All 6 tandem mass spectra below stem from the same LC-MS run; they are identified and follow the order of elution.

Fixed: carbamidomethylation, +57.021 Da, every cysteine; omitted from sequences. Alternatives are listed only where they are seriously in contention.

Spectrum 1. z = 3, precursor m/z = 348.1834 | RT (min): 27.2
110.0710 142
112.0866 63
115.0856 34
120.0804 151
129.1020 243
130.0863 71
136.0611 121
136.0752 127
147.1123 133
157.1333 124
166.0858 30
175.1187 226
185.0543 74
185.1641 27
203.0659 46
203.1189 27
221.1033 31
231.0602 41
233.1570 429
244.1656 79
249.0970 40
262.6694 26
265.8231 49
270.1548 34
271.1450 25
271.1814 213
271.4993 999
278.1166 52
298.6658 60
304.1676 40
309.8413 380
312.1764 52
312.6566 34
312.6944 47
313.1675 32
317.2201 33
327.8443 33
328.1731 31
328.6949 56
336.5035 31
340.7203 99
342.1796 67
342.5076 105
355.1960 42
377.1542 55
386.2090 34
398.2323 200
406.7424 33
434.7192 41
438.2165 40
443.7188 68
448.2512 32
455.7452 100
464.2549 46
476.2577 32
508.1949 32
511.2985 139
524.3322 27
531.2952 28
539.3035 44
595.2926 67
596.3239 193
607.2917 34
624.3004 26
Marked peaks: y6 3+ (271.4993); y5 3+ (233.1570); y7 3+ (309.8413); y1 (175.1187); y4 2+ (271.1814); y6-NH3 2+ (398.2323); prec-NH3 3+ (342.5076); y7-NH3 2+ (455.7452); y5-NH3 2+ (340.7203); prec-H2O 3+ (342.1796); imm(R-NH3) (112.0866); y7 2+ (464.2549); a2 (203.0659); b2 (231.0602); b7 2+ (434.7192); y6 2+ (406.7424); y4-NH3 (524.3322); y4-NH3 2+ (262.6694)
Hits: {"DDDRIPRR": "90%"}
Theoretical neutral mass: 1041.5316 Da
Bonds covered: 5 of 7

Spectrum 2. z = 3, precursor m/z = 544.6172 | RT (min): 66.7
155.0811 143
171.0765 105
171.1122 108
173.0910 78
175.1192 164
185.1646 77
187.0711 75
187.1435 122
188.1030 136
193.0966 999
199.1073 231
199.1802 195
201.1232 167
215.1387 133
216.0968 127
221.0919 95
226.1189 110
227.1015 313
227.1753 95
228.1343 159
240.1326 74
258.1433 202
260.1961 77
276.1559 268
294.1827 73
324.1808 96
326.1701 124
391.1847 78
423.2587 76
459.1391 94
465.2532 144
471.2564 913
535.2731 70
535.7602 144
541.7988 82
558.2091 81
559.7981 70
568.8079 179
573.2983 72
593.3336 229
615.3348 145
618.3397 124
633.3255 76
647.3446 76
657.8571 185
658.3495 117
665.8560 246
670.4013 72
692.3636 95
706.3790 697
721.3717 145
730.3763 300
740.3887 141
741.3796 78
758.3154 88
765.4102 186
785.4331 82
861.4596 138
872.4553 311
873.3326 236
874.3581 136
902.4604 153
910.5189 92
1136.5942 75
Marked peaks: a2 (193.0966); y12 3+ (471.2564); y12 2+ (706.3790); b7 (730.3763); y2 (276.1559); y10 2+ (593.3336); y2-H2O (258.1433); y6 (765.4102); y11 2+ (657.8571); y7 (902.4604); internal PEV (326.1701); y5 (618.3397); b2 (221.0919); y3 (391.1847)
Hits: {"GYPEVALHFVKDEK": "99%"}
Theoretical neutral mass: 1630.8355 Da
Bonds covered: 8 of 13
Source protein: Coatomer subunit alpha (Copa, G3H7Y0)
Location: 633-646

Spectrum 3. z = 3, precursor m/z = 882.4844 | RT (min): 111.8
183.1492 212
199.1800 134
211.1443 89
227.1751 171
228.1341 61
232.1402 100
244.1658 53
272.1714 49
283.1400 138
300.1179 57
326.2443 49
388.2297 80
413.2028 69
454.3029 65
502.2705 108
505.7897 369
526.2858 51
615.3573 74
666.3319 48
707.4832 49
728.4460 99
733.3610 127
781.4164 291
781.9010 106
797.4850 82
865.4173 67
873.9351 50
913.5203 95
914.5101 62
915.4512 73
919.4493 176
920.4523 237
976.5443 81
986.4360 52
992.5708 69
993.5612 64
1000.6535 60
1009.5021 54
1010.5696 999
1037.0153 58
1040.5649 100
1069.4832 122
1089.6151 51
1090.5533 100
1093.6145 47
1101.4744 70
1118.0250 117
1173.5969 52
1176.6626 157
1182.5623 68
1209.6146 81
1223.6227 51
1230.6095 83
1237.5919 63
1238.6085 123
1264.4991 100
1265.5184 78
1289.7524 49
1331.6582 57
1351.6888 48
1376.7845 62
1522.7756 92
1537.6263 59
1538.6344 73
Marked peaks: y10 (1010.5696); y10 2+ (505.7897); b2 (227.1751); internal PGQ (283.1400); a2 (199.1800); y5 (502.2705); y2 (232.1402); y7 (728.4460); y9 (913.5203); b14 (1522.7756); y4 (388.2297); y6 (615.3573); b9 (992.5708); b4 (454.3029); b3 (326.2443); b10 (1093.6145)
Hits: {"LLVQPIQEATGQEDIPGQLINGVGR": "90%"}
Theoretical neutral mass: 2644.4184 Da
Bonds covered: 13 of 24
Source protein: WD repeat-containing protein 81 (Wdr81, A0A9J7GD94)
Location: 606-630
Probable second peptide in the scan: EAPIYELTSYFTGSECPSLAGKPK/3 at m/z 882.43, with y2 (244.1658); y8 (797.4850); y11 (1173.5969); y12 (1230.6095); y13 (1331.6582)

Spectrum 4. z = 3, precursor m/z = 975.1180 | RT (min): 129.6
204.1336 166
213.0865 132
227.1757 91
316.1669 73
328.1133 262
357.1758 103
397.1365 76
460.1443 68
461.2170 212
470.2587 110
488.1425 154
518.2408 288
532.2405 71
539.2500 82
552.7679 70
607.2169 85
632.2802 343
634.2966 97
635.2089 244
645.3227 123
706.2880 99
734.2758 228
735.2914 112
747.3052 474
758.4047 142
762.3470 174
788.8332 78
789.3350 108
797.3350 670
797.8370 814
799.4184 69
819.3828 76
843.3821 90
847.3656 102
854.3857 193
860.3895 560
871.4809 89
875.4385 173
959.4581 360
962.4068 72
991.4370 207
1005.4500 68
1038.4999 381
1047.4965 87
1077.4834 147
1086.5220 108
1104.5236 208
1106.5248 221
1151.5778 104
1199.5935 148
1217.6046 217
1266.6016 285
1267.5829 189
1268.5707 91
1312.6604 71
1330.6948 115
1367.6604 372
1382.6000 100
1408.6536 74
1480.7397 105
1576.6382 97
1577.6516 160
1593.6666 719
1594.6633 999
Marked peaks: y14 M+1 (1594.6633); y14 2+ M+1 (797.8370); y14 (1593.6666); y14 2+ (797.3350); y8 (860.3895); y7 (747.3052); y9 (959.4581); y6 (632.2802); y5 (518.2408); internal PDD (328.1133); internal PDDCF (635.2089); internal PDDCFV (734.2758); y10 (1106.5248); b12 (1217.6046); y4 (461.2170); b11 (1104.5236); b10 (991.4370); y23-NH3 2+ (1267.5829); y2 (204.1336); y14-NH3 M+1 (1577.6516); internal PDDC (488.1425); b12-H2O (1199.5935); internal PD (213.0865); internal PFASEL (645.3227); b13 (1330.6948); b11-H2O (1086.5220); y14-NH3 (1576.6382); b6-H2O (539.2500); internal PFA (316.1669); b13-H2O (1312.6604); internal PFASE (532.2405)
Hits: {"VADSSPFASELLIPDDCFVLDNGPCGK": "90%"}
Theoretical neutral mass: 2922.3416 Da
Bonds covered: 12 of 26
Probable second peptide in the scan: LLDQLTDIYLQLDCAR/2 at m/z 975.50, with b2 (227.1757); b4 (470.2587); y5 (634.2966); b7 (799.4184); y7 (875.4385); y8 (1038.4999); y9 (1151.5778); y11 (1367.6604); y12 (1480.7397)

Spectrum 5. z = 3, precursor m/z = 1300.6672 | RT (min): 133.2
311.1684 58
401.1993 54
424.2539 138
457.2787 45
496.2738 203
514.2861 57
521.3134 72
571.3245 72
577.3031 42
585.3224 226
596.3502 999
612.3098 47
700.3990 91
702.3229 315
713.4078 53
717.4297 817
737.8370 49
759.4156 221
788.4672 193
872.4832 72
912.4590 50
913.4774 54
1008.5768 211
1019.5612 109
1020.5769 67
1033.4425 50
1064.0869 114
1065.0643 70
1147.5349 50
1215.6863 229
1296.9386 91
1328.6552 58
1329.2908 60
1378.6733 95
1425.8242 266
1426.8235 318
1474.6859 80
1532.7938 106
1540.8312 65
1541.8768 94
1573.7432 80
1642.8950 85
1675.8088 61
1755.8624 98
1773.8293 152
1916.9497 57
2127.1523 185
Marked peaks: y5 (596.3502); y12 M+1 (1426.8235); y12 (1425.8242); y10 (1215.6863); y6 (759.4156); y19 (2127.1523); b18 (1773.8293); y19 2+ (1064.0869); y8 (1019.5612); b18-H2O (1755.8624); b15 (1474.6859); y7 (872.4832); y13 (1540.8312); b14-H2O (1328.6552); y12 2+ (713.4078); internal LPVF (457.2787)
Hits: {"TVPVSSNDTSSSALQEAVPLTSSTDPLPVFLYPPVQR": "90%"}
Theoretical neutral mass: 3898.9840 Da
Bonds covered: 9 of 36

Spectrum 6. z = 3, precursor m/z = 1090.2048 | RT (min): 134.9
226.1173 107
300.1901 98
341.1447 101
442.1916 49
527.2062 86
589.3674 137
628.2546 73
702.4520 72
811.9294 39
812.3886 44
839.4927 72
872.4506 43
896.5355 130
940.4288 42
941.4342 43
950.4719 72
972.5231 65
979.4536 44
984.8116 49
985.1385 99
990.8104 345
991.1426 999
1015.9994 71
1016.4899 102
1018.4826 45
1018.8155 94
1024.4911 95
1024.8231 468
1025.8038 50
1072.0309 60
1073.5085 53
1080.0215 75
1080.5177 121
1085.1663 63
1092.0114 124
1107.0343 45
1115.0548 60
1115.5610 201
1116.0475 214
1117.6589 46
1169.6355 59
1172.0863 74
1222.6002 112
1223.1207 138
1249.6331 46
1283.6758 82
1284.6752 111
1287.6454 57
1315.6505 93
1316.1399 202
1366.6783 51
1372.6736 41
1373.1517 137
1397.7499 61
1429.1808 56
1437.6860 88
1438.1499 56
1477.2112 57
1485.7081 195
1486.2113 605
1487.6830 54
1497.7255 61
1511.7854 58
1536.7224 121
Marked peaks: y5 (589.3674); y8 (896.5355); b12-NH3 (1222.6002); y11 M+1 (1284.6752); b3 (300.1901); y11 (1283.6758); y6 (702.4520); y19 2+ (1115.0548); y10 (1169.6355); y24 2+ (1372.6736)
Hits: {"VVTPQDGETLAQMMEQNLNCLGHLSTIIR": "90%"}
Theoretical neutral mass: 3267.6050 Da
Bonds covered: 8 of 28

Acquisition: Derived from Cricetulus griseus. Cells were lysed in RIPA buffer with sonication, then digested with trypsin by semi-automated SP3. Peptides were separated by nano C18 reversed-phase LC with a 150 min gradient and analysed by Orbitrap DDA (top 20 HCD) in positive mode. Sample details: strain: CHO-K1 (monoclonal antibody producing); material: cells; medium: SFM-II; treatment: temperature shift to 31 °C. Proteins were cut into peptides with trypsin. The instrument in this experiment was Orbitrap Eclipse; ions were fragmented by HCD.